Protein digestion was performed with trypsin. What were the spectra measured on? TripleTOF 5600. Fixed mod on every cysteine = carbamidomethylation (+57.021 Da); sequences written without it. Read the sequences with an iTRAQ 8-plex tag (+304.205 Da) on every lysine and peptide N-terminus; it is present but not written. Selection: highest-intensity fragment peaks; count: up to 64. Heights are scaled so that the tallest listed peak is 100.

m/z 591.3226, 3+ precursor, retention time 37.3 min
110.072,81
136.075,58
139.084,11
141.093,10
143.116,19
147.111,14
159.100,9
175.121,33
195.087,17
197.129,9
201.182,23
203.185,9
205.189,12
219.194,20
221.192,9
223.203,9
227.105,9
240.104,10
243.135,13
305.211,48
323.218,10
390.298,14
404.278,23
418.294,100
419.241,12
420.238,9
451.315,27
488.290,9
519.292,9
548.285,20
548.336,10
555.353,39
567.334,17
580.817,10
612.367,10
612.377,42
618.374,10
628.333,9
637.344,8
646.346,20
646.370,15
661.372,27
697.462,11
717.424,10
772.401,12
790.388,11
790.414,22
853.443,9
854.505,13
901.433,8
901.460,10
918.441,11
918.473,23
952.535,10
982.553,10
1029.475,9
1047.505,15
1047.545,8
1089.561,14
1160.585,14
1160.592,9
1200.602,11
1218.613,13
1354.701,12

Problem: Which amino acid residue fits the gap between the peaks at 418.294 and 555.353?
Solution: Here the gap is 137.059, a match for histidine (H) with its residue mass of 137.059.

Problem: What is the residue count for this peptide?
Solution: Length: 12 residues.

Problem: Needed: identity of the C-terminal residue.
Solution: The residue is arginine (R).

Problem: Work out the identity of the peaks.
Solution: 175.121 -> y1 +R | 419.241 -> y3 +LM | 548.285 -> y4 +E | 661.372 -> y5 +L | 790.414 -> y6 +E | 918.473 -> y7 +Q | 1047.505 -> y8 +E | 1160.592 -> y9 +L | 1354.701 -> y11 +HG | 418.294 -> b1 +I | 555.353 -> b2 +H | 612.377 -> b3 +G | 854.505 -> b5 +LE | 982.553 -> b6 +Q | 772.401 -> y6-H2O | 901.433 -> y7-NH3 | 1200.602 -> y10-NH3 | 390.298 -> a1 | 195.087 -> int HG | 243.135 -> int LE | 110.072 -> imm. H | 305.211 -> cleaved tag

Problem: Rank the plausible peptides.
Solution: IHGLEQELELMR
Certainty: very high, 99%
Close rivals: none close